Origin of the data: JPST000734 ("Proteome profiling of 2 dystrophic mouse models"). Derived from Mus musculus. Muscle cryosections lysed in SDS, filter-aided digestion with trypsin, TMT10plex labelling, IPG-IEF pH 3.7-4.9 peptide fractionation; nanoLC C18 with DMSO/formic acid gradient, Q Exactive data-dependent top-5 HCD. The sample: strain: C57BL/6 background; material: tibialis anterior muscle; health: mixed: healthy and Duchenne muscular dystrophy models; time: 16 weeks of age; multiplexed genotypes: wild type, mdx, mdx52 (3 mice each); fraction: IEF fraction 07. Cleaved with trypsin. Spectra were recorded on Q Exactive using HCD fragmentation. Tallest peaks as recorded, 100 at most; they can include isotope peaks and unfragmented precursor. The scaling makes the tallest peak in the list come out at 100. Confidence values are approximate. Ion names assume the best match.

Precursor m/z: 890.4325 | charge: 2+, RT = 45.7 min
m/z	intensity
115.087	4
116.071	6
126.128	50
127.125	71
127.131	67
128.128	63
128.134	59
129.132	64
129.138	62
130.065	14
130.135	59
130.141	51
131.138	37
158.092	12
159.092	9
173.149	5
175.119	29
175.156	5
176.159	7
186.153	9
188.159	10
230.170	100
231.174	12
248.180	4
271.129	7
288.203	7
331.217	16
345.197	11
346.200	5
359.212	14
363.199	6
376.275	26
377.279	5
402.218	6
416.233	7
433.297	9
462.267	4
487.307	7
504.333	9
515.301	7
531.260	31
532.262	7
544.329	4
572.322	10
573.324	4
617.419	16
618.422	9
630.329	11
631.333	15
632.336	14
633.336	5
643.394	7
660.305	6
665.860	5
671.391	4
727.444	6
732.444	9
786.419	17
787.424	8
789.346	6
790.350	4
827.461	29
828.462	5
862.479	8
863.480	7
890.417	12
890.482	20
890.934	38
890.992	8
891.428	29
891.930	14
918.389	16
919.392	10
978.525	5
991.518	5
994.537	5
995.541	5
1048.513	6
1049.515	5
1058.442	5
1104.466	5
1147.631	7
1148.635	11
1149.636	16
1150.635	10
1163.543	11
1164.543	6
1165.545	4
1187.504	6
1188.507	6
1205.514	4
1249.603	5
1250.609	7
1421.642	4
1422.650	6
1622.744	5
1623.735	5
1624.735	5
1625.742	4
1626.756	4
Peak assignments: 126.128 reporter ion | 127.125 reporter ion | 127.131 reporter ion | 128.128 reporter ion | 128.134 reporter ion | 129.132 reporter ion | 129.138 reporter ion | 130.135 reporter ion | 130.141 reporter ion | 131.138 reporter ion | 158.092 y1-NH3 | 159.092 immonium W | 175.119 y1 | 230.170 intact tag | 231.174 intact tag 13C | 331.217 a1 | 359.212 b1 | 363.199 y3 | 416.233 b2 | 462.267 y4 | 531.260 b3 | 532.262 b3 13C | 660.305 b4 | 789.346 b5 | 790.350 b5 13C | 862.479 y7 | 863.480 y7 13C | 918.389 b6 | 919.392 b6 13C | 991.518 y8 | 1104.466 b7 | 1187.504 b8-H2O | 1188.507 b8-H2O 13C | 1205.514 b8 | 1249.603 y10 | 1421.642 y12 | 1422.650 y12 13C
Hits:
  (tmt)-Q(deam)GDEEEWTIVSTR (confidence 99%)
Chemical formula: C73[13C]4H119N18[15N]O29
Theoretical neutral mass: 1778.8526 Da
Share of listed intensity explained: 61%
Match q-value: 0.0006
Protein match: Titin (Ttn, A2ASS6)
Protein's organism: Mus musculus
Order not fixed by the main ion series: S11-T12